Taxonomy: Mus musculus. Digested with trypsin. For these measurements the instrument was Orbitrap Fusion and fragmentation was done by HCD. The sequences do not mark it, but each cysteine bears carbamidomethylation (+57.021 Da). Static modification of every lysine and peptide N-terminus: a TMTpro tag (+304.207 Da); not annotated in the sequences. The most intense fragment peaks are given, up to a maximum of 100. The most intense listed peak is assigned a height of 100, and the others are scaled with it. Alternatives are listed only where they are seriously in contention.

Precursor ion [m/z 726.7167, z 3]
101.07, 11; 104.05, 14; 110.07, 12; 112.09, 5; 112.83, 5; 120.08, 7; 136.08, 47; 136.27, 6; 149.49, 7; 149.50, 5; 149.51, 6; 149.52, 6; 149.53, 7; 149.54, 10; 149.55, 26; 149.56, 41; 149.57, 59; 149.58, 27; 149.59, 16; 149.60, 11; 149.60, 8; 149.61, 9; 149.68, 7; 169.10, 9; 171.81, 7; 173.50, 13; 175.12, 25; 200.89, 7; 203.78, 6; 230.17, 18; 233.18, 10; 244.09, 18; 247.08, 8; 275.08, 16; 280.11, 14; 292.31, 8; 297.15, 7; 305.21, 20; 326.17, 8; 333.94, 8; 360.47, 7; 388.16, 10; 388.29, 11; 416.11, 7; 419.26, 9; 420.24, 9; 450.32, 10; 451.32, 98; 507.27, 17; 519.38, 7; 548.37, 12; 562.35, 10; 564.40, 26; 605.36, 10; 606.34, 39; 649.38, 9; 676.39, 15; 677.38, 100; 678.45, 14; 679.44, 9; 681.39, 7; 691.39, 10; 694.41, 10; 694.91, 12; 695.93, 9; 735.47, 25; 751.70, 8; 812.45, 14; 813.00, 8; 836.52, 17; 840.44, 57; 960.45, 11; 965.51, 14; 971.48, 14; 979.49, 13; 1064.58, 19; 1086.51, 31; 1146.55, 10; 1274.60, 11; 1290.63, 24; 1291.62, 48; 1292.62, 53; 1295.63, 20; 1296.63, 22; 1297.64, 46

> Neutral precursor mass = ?
(m/z − 1.00728) × 3 = 2177.128 Da.

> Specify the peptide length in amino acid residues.
Peptide length = 14 residues.

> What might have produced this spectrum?
N(+0.98)SVAYMDQQTGNLK (confident, 98%)

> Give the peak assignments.
mz,ion
451.32,y1
564.40,y2
678.45,y3
735.47,y4
836.52,y5
420.24,b1
507.27,b2
606.34,b3
677.38,b4
840.44,b5
971.48,b6
1086.51,b7
649.38,a4
812.45,a5
101.07,Q immonium
104.05,M immonium
136.08,Y immonium
305.21,tag ion

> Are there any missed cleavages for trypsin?
No, none.

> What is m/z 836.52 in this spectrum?
For m/z 836.52, the assignment is y5: the last 5 residues (TGNLK), charge 1+.